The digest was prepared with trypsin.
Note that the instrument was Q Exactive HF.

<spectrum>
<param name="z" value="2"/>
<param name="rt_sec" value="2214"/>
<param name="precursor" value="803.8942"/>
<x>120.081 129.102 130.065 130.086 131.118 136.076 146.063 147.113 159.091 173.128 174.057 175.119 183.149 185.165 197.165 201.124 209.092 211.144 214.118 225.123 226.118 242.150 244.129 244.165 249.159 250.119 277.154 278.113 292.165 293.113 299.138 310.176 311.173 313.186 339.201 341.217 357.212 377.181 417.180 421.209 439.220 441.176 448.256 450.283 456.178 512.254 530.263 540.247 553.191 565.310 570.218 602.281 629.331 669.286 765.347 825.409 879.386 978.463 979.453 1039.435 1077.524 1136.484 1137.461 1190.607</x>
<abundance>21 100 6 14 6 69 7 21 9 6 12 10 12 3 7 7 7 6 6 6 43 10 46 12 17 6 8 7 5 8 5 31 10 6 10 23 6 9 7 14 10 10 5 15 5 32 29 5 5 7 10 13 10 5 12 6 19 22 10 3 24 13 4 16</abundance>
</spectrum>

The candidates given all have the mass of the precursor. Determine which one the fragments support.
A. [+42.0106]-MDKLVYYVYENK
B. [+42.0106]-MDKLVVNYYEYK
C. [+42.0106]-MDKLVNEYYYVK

Choice B, [+42.0106]-MDKLVVNYYEYK. How many b and y ions does each candidate match? 8 for A, 13 for B and 8 for C.

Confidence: confident, 99%
Annotation:
m/z 129.102: y1-H2O
m/z 130.086: y1-NH3
m/z 136.076: immonium Y
m/z 146.063: a1
m/z 147.113: y1
m/z 174.057: b1
m/z 214.118: internal-VN
m/z 244.129: internal-DK
m/z 250.119: internal-NY-CO
m/z 278.113: internal-NY
m/z 292.165: y2-H2O
m/z 293.113: internal-YE
m/z 310.176: y2
m/z 313.186: internal-VVN
m/z 357.212: internal-DKL
m/z 377.181: internal-VNY
m/z 417.180: b3
m/z 421.209: y3-H2O
m/z 439.220: y3
m/z 441.176: internal-NYY
m/z 456.178: internal-YYE
m/z 512.254: b4-H2O
m/z 530.263: b4
m/z 540.247: internal-VNYY
m/z 570.218: internal-NYYE
m/z 602.281: y4
m/z 629.331: b5
m/z 765.347: y5
m/z 825.409: b7-NH3
m/z 879.386: y6
m/z 978.463: y7
m/z 1077.524: y8
m/z 1190.607: y9